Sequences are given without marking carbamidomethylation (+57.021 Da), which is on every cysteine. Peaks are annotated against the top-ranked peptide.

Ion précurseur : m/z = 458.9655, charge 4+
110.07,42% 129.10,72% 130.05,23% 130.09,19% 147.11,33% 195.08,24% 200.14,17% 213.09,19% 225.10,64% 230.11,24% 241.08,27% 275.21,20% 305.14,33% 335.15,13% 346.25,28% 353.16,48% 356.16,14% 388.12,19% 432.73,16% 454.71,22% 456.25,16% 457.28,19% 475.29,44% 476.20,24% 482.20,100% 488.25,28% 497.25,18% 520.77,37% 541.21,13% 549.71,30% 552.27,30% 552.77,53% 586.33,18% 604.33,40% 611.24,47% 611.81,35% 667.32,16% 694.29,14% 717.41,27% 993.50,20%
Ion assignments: 147.11 y1 | 275.21 y2 | 346.25 y3 | 475.29 y4 | 604.33 y5 | 717.41 y6 | 432.73 y7^2 | 993.50 y8 | 497.25 y8^2 | 611.81 y10^2 | 225.10 b2 | 353.16 b3 | 482.20 b4 | 611.24 b5 | 129.10 y1-H2O | 130.09 y1-NH3 | 457.28 y4-H2O | 488.25 y8-H2O^2 | 552.27 y9-H2O^2 | 552.77 y9-NH3^2 | 667.32 y11-H2O^2 | 335.15 b3-H2O | 476.20 b8-H2O^2 | 549.71 b9-H2O^2 | 454.71 parent-NH3^4 | 200.14 int. AK | 230.11 int. TQ | 110.07 Imm-H
Interpretation: HSQEETQEM[Oxidation]LEEAKK
Confidence: 0.99
Other possibilities: none found
Intensity explained: 79%
Backbone bonds with an ion: 12 of 14
Organism: Homo sapiens
Observed mass: 1831.833 Da
Order not shown by the fragments: H1-S2, T6-Q7

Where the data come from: The specimen is from Homo sapiens. Fragmentation type: HCD.